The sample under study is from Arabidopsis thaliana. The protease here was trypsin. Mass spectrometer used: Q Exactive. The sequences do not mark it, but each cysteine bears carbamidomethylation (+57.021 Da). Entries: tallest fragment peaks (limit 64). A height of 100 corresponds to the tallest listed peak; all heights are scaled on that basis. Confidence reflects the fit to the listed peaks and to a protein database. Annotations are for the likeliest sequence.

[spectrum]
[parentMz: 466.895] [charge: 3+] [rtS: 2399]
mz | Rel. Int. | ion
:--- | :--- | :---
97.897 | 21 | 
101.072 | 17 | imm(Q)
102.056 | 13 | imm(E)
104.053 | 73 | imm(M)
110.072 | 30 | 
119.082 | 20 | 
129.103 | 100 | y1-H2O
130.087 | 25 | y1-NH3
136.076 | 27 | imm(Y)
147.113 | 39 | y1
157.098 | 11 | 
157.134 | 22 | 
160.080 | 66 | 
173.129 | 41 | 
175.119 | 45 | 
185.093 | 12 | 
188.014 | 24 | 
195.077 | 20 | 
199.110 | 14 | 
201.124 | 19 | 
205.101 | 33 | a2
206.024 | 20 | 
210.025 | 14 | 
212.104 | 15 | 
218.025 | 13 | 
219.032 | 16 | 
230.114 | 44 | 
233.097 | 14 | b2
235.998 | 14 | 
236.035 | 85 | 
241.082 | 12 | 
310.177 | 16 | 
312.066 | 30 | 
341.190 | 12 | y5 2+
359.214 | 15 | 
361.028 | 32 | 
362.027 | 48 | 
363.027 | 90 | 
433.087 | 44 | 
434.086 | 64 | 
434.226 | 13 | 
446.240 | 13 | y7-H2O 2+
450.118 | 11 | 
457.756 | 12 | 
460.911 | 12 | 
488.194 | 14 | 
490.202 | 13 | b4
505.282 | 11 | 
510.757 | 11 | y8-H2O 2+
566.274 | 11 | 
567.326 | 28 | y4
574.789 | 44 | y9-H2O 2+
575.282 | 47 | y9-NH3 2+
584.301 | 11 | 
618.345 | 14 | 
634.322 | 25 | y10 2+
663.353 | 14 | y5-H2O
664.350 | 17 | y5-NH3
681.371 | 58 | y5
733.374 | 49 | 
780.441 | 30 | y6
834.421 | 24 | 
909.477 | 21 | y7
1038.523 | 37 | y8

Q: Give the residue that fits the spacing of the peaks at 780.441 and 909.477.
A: The observed gap, 129.036, agrees with the residue mass of glutamate (E), 129.043.

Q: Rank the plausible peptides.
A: MTQEEVNTYRK
Est. probability: 0.99
Other contenders: n/a

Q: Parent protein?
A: DEAD-box ATP-dependent RNA helicase 42 (RH42, Q8H0U8), residues 503 to 513 (not unique: other genes encoding it, 2).

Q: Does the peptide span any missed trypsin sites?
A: Yes, 1; the enzyme did not cut after R10.

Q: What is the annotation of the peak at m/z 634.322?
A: It is y10 2+ at m/z 634.322: the last 10 residues (TQEEVNTYRK), charge 2+.

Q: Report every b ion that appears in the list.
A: b2 and b4.